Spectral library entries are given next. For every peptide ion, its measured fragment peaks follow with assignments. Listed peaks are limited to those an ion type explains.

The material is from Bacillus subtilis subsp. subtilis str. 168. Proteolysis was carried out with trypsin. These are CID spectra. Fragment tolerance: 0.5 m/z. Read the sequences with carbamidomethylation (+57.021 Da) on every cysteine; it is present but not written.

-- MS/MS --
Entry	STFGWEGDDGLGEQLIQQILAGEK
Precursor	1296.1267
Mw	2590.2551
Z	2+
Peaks
404.4 / 154 <y4>
517.4 / 148 <y5>
708.5 / 101 <b6>
758.5 / 138 <y7>
869.7 / 165 <y8-NH3>
886.6 / 725 <y8>
887.6 / 189 <y8 isotope>
995.7 / 154 <b9>
996.5 / 113 <b9 isotope>
999.9 / 295 <y9>
1000.8 / 112 <y9 isotope>
1112.9 / 236 <y10>
1128.9 / 291 <y21++>
1147.7 / 111 <b11-H2O>
1165.5 / 341 <b11>
1202.4 / 278 <y22++>
1223.8 / 131 <y11-NH3>
1240.9 / 240 <y11>
1242.0 / 229 <y11 isotope>
1252.9 / 139 <y23++>
1351.7 / 108 <b13>
1370.0 / 252 <y12>
1371.0 / 110 <y12 isotope>
1426.9 / 999 <y13>
1428.0 / 413 <y13 isotope>
1479.8 / 105 <b14>
1574.9 / 148 <b15-H2O>
1592.9 / 149 <b15>
1597.0 / 383 <y15>
1598.2 / 220 <y15 isotope>
1688.0 / 131 <b16-H2O>
1706.0 / 250 <b16>
1707.0 / 145 <b16 isotope>
1712.2 / 284 <y16>
1713.1 / 115 <y16 isotope>
1827.2 / 93 <y17>
1834.1 / 100 <b17>
1884.1 / 385 <y18>
1885.1 / 187 <y18 isotope>
1996.2 / 112 <y19-NH3>
Conf.: highly likely, 90%

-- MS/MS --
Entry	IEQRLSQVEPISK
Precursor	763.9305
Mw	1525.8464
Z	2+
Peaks
234.2 / 90 <y2>
444.3 / 547 <y4>
445.3 / 86 <y4 isotope>
555.3 / 134 <y5-H2O>
573.3 / 90 <y5>
640.3 / 97 <b5>
643.1 / 776 <y11++>
672.5 / 73 <y6>
727.4 / 133 <b6>
755.1 / 340 <precursor-H2O++>
855.6 / 117 <b7>
869.5 / 119 <y8-H2O>
954.5 / 286 <b8>
1055.6 / 72 <a9>
1083.6 / 999 <b9>
1084.6 / 414 <b9 isotope>
1293.8 / 295 <b11>
1294.9 / 129 <b11 isotope>
1380.9 / 140 <b12>
Conf.: almost certain, 99%

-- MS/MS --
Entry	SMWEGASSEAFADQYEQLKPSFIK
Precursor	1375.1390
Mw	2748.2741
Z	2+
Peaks
573.4 / 197 <b5-H2O or y5-H2O>
591.4 / 999 <y5 or b5>
644.3 / 102 <b6-H2O>
662.4 / 94 <b6>
719.5 / 273 <y6>
720.6 / 142 <y6 isotope>
832.5 / 157 <y7>
943.7 / 107 <y8-NH3>
960.8 / 181 <y8>
1018.5 / 89 <b10-H2O>
1036.6 / 146 <b10>
1037.5 / 122 <b10 isotope>
1089.7 / 169 <y9>
1252.8 / 156 <y10>
1253.7 / 90 <y10 isotope>
1254.7 / 115 <b12>
1363.9 / 134 <y11-NH3>
1495.9 / 295 <y12>
1566.9 / 464 <y13>
1714.0 / 236 <y14>
1784.9 / 308 <y15>
Conf.: almost certain, 99%

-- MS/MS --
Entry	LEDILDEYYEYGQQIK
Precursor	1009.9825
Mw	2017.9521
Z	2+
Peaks
358.2 / 131 <b3>
573.4 / 560 <y5>
699.5 / 150 <b6>
736.6 / 605 <y6>
737.5 / 96 <y6 isotope>
810.6 / 131 <b7-H2O>
822.7 / 102 <y13-H2O++>
828.6 / 166 <b7>
865.6 / 673 <y7>
953.6 / 194 <y15++>
991.6 / 569 <b8>
992.5 / 249 <b8 isotope>
1028.7 / 918 <y8>
1136.6 / 107 <b9-H2O>
1154.7 / 264 <b9>
1191.7 / 999 <y9>
1192.7 / 91 <y9 isotope>
1283.7 / 390 <b10>
1320.7 / 487 <y10>
1417.8 / 142 <y11-H2O>
1435.8 / 807 <y11>
1446.8 / 302 <b11>
1503.8 / 155 <b12>
1548.7 / 567 <y12>
1631.7 / 140 <b13>
1759.9 / 147 <b14>
1872.9 / 261 <b15>
1874.0 / 103 <b15 isotope>
Conf.: almost certain, 99%